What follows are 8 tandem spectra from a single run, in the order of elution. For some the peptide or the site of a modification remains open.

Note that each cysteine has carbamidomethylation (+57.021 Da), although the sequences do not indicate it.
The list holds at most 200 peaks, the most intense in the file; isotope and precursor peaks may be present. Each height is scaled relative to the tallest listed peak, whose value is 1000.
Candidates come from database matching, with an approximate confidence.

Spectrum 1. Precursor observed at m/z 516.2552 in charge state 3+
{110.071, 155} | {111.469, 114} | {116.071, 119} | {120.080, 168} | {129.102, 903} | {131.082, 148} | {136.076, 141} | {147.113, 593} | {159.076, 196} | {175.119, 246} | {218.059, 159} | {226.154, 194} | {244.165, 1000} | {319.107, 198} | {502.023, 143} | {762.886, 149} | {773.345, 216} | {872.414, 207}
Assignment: CGTLVVDETRGDPK
Assignment confidence: probable, 90%
PTMs: only the fixed ones
Formula: C63H107N19O24S
Error: -1.3 ppm
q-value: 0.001
Species: Caulobacter vibrioides
Observed mass: 1545.744 Da
Ion assignments:
y1	147.11
y2	244.17
b2	218.06
b3	319.11
y1-H2O	129.10
y2-H2O	226.15

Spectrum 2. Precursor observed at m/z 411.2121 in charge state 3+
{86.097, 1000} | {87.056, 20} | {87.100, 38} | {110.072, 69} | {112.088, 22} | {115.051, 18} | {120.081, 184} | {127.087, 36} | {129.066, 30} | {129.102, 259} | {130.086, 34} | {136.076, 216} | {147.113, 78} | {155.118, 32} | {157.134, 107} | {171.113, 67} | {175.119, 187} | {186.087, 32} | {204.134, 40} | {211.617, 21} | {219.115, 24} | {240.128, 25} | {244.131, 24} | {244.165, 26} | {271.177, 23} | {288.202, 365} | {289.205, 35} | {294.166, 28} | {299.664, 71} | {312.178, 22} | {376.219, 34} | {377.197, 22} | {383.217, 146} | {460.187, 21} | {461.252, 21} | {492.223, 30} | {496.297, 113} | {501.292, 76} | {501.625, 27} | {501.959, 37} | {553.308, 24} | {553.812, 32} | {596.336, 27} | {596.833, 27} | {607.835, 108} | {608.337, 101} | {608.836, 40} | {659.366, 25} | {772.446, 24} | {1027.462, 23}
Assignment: TPTCIYLAHR
Assignment confidence: confident, 99%
PTMs: only the fixed ones
Formula: C54H86N16O15S
Error: -2.8 ppm
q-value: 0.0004
Species: Caulobacter vibrioides
Observed mass: 1230.614 Da
Ion assignments:
y1	175.12
y2	312.18
y3	383.22
y4	496.30
y5	659.37
y6	772.45
b4	460.19
y2-H2O	294.17
a2	171.11
immonium L/I	86.10
immonium H	110.07
immonium R-NH3	112.09
immonium Y	136.08
immonium L/I+i	87.10

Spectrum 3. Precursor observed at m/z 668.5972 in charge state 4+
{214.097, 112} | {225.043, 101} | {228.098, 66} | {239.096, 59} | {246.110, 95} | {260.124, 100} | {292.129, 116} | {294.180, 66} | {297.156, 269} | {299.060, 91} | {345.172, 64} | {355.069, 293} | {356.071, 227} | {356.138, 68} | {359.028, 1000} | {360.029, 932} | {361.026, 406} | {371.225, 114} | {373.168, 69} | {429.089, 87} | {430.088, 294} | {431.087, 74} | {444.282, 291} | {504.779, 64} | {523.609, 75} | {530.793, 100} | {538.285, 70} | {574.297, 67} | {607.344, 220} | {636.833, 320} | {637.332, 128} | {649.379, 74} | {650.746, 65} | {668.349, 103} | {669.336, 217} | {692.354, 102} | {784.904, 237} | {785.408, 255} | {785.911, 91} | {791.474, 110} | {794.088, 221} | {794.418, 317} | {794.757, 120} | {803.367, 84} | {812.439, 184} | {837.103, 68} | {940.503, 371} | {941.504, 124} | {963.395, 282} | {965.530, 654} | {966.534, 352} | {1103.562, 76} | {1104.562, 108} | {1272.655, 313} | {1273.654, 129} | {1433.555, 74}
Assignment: YQGIRPAPGYPAQPDHTEKGTLFK
Assignment confidence: probable, 90%
PTMs: none
Formula: C122H183N33O35
Error: +1.6 ppm
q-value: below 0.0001
Species: Caulobacter vibrioides
Observed mass: 2670.360 Da
Ion assignments:
y2	294.18
y9^2	530.79
y11	1272.66
y11^2	636.83
y14^2	784.90
y14^3	523.61
y22^3	794.09
b2	292.13
b9	940.50
b10	1103.56
y12-NH3^2	692.35
int. PAQ	297.16
y11^2+i	637.33
y14^2+i	785.41
y14^2+2i	785.91
y22^3+i	794.42
y22^3+2i	794.76
b9+i	941.50
y11+i	1273.65

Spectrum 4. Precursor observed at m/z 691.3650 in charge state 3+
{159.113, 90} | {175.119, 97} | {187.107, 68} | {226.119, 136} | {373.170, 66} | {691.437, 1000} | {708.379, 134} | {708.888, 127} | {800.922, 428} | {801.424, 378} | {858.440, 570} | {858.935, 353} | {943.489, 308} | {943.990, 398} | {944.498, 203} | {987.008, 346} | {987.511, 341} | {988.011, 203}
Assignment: VSGLDGQGVLSQEQIETRR
Assignment confidence: probable, 90%
PTMs: none
Formula: C85H146N28O32
Error: +3.6 ppm
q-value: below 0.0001
Species: Caulobacter vibrioides
Observed mass: 2071.073 Da
Ion assignments:
y1	175.12
y12^2	708.38
y14^2	800.92
y15^2	858.44
y17^2	943.49
y18^2	987.01
b2	187.11
b3-H2O	226.12
a2	159.11
int. SGLD	373.17
y14^2+i	801.42
y15^2+i	858.94
y17^2+i	943.99
y17^2+2i	944.50
y18^2+i	987.51
y18^2+2i	988.01

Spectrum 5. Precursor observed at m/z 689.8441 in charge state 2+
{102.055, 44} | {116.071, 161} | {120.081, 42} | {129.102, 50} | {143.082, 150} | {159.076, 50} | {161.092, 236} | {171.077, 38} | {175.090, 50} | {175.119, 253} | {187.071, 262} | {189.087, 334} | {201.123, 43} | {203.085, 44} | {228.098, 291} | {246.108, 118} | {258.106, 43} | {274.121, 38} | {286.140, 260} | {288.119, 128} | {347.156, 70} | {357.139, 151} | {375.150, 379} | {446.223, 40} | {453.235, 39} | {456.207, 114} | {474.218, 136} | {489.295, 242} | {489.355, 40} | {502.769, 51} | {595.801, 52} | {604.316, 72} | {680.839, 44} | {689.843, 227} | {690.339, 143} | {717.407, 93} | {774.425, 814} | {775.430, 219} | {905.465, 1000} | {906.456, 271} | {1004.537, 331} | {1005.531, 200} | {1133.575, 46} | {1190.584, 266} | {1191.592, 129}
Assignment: STGEVMGLDWKR
Assignment confidence: confident, 99%
PTMs: none
Formula: C59H95N17O19S
Error: +1.9 ppm
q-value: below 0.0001
Species: Caulobacter vibrioides
Observed mass: 1377.674 Da
Ion assignments:
y1	175.12
y3	489.30
y4	604.32
y5	717.41
y6	774.43
y7	905.47
y7^2	453.24
y8	1004.54
y8^2	502.77
y9	1133.58
y10	1190.58
y10^2	595.80
b2	189.09
b3	246.11
b4	375.15
b5	474.22
b2-H2O	171.08
b3-H2O	228.10
b4-H2O	357.14
b5-H2O	456.21
a2	161.09
a4	347.16
a5	446.22
p-H2O^2	680.84
p^2	689.84
int. TG	159.08
int. GE	187.07
int. GEV	286.14
int. TGE	288.12
immonium E	102.06
p^2+i	690.34
y6+i	775.43
y8+i	1005.53
y10+i	1191.59

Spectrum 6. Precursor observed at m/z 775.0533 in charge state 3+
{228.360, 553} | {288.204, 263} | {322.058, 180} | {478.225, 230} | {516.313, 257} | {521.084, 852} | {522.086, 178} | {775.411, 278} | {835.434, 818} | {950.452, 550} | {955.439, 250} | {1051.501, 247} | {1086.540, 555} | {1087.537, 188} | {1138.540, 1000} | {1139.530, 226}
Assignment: KSASPNGTETLVSTDGFDVELR
Assignment confidence: probable, 90%
PTMs: none
Formula: C98H159N27O38
Error: +1.8 ppm
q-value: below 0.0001
Species: Caulobacter vibrioides
Observed mass: 2322.138 Da
Ion assignments:
y2	288.20
y4	516.31
y7	835.43
y8	950.45
y9	1051.50
y10	1138.54
b11	1086.54
b10-H2O	955.44
b10-H2O^2	478.23
b11+i	1087.54

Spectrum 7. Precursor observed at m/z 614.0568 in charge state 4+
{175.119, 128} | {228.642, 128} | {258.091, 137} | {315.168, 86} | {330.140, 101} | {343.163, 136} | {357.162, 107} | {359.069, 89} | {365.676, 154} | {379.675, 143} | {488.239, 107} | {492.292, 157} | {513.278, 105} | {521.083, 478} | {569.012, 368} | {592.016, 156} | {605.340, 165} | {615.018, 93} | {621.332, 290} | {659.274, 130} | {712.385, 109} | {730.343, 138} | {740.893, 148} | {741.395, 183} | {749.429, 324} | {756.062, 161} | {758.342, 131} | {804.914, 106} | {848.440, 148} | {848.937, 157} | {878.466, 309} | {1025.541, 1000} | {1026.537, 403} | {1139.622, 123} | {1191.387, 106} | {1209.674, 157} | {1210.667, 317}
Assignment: GMGRPCVSGAGDVAIFEKEGLFR
Assignment confidence: confident, 99%
PTMs: only the fixed ones
Formula: C106H169N31O32S2
Error: -0.4 ppm
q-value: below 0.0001
Species: Caulobacter vibrioides
Observed mass: 2452.198 Da
Ion assignments:
y1	175.12
y4	492.29
y5	621.33
y6	749.43
y7	878.47
y8	1025.54
y8^2	513.28
y10	1209.67
y10^2	605.34
y12^2	712.39
y13^2	740.89
y15^2	804.91
y16^2	848.44
b6	659.27
b6^2	330.14
b7	758.34
b7^2	379.68
a7	730.34
int. PC	258.09
int. KEG	315.17
int. AGDV	343.16
int. PCV	357.16
y13^2+i	741.40
y16^2+i	848.94
y8+i	1026.54

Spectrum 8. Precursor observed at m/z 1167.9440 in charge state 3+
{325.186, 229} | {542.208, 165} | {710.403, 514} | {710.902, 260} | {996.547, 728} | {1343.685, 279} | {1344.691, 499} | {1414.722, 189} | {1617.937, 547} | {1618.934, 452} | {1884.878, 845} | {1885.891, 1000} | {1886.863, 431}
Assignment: VIAQREEGLPLNVVVPEEDAPTATEQSAAAVAAR
Assignment confidence: possible, 60%
Observed mass: 3500.810 Da
Ion assignments:
y14	1343.69
y15	1414.72
y19	1884.88
b9	996.55
b13^2	710.40
b15	1617.94
int. PLN	325.19
int. PEEDA	542.21
b13^2+i	710.90
b15+i	1618.93
y19+i	1885.89

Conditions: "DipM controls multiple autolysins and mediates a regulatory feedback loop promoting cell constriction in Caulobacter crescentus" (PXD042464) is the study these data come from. This one is from Caulobacter vibrioides. Formaldehyde-crosslinked cells grown in M2G with xylose were lysed (French press, Triton X-100), anti-FLAG magnetic bead pull-down, on-bead trypsin digestion, C18 cleanup, LC-MS/MS on Q Exactive Plus. Sample details: strain: NA1000 derivative; material: cells; extract: anti-FLAG co-immunoprecipitation after formaldehyde crosslinking. Cleavage enzyme: trypsin. These are HCD spectra acquired on Q Exactive Plus.